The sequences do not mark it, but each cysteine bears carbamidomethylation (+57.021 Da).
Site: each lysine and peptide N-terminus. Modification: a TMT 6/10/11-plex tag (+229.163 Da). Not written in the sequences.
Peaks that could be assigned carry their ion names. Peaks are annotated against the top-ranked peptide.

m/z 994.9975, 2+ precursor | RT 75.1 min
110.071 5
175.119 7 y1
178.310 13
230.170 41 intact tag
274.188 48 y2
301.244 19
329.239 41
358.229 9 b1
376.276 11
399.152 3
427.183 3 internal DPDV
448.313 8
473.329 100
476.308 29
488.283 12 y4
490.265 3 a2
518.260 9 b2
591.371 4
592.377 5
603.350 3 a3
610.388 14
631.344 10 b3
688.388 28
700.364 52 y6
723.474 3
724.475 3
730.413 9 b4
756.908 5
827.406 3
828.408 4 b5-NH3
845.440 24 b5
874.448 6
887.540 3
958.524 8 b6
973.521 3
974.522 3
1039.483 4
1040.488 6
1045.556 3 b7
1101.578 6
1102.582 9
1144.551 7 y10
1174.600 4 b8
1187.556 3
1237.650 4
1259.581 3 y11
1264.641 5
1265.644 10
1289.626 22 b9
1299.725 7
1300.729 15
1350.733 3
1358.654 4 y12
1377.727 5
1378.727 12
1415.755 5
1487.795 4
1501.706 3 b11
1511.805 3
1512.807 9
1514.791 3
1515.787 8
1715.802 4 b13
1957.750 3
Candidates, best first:
1. QCLVDLSEDPDVDVR, probability 0.99
Chemical formula: C80[13C]4H138N21[15N]O31S; Theoretical neutral mass: 1987.9724 Da; Precursor error: +4.1 ppm; Intensity explained: 40%; Backbone bonds with an ion: 12 of 14; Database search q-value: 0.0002; Species: Arabidopsis thaliana; Observed mass: 1987.980 Da; Residues whose order the peaks leave open: P10-D11, V12-D13

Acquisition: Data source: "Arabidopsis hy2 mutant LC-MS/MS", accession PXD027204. Origin (species): Arabidopsis thaliana. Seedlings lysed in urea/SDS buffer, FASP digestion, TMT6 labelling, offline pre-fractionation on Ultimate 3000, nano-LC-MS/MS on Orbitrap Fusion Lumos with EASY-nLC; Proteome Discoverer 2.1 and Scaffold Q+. The sample: strain: Col-4; material: seedlings; genotype: wild type; medium: half-strength Murashige and Skoog, 1% sucrose, agar; fraction: 5. The protease here was trypsin. How were the spectra acquired? On Orbitrap Fusion Lumos, using HCD.